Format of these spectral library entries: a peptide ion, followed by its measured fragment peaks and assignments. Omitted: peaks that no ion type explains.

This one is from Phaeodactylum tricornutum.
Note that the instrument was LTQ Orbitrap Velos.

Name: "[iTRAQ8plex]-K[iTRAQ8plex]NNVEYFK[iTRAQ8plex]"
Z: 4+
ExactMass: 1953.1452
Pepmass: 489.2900
mz_array: [102.055,136.076,229.093,229.118,299.695,305.215,369.256,381.227,426.279,451.315,474.786,483.300,524.322,532.835,588.844,597.355,598.384,669.879,670.376,678.888,761.447,872.480,890.491]
intensity_array: [42,480,25,13,78,39,190,20,169,561,46,925,25,385,54,999,416,13,29,204,304,49,191]
assignment: ["Imm-E","Imm-Y","int(NN)","int(VE)","y2(2+)","whole tag","b1(2+)","y3(2+)","b2(2+)","y1","b3-NH3(2+)","b3(2+)","b4-NH3(2+)","b4(2+)","b5-NH3(2+)","b5(2+)","y2","b6-H2O(2+)","b6-NH3(2+)","b6(2+)","y3","y4-H2O","y4"]
Probability correct: 99%

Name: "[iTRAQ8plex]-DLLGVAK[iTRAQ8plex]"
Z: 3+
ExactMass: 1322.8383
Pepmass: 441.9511
mz_array: [129.102,143.117,157.097,171.112,226.161,261.679,305.206,420.234,451.313,505.324,522.350,533.318,621.418,646.401,678.439,703.423,774.499,802.497]
intensity_array: [311,31,92,38,27,77,63,999,610,182,791,906,33,218,205,923,21,51]
assignment: ["int(GV-CO)","int(LG-CO)","int(GV)","int(LG)","y1(2+)","y2(2+)","whole tag","b1","y1","a2","y2","b2","y3","b3","y4","b4","y5-NH3","b5"]
Probability correct: 99%

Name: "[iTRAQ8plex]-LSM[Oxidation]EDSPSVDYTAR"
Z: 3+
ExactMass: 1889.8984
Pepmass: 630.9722
mz_array: [102.055,136.076,157.097,167.082,175.119,185.092,235.075,246.155,305.216,347.205,418.294,454.728,479.146,487.318,505.326,510.268,625.294,652.361,724.363,781.405,793.386,811.395,832.432,890.443,896.432,908.449,919.468,955.481,965.458,983.467,995.482,1110.512]
intensity_array: [71,72,163,52,262,157,71,65,65,63,523,327,124,200,217,454,515,206,430,81,68,587,163,110,191,999,115,86,114,249,312,150]
assignment: ["Imm-E","Imm-Y","int(SP-CO)","int(SP-H2O)","y1","int(SP)","int(SM[Oxidation])","y2","whole tag","y3","b1","y8(2+)","int(SM[Oxidation]ED)","b2-H2O","b2","y4","y5","b3","y6","b4","y7-H2O","y7","b5-CH4SO","y8-H2O","b5","y8","b6-CH4SO","a6","b6-H2O","b6","y9","y10"]
Probability correct: 99%

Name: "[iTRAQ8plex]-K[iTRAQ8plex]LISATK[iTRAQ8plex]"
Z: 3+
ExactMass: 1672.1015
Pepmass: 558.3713
mz_array: [369.259,425.800,451.315,482.341,516.851,517.354,525.858,552.366,561.377,602.892,605.392,623.403,710.432,737.504,823.516,850.590,936.599,963.677]
intensity_array: [751,999,326,834,68,85,163,435,167,100,55,183,932,95,349,52,319,55]
assignment: ["b1(2+)","b2(2+)","y1","b3(2+)","b4-H2O(2+)","b4-H2O(2+) 13C","b4(2+)","y2","b5(2+)","b6-H2O(2+)","y3-H2O","y3","y4","b1","y5","b2","y6","b3"]
Probability correct: 99%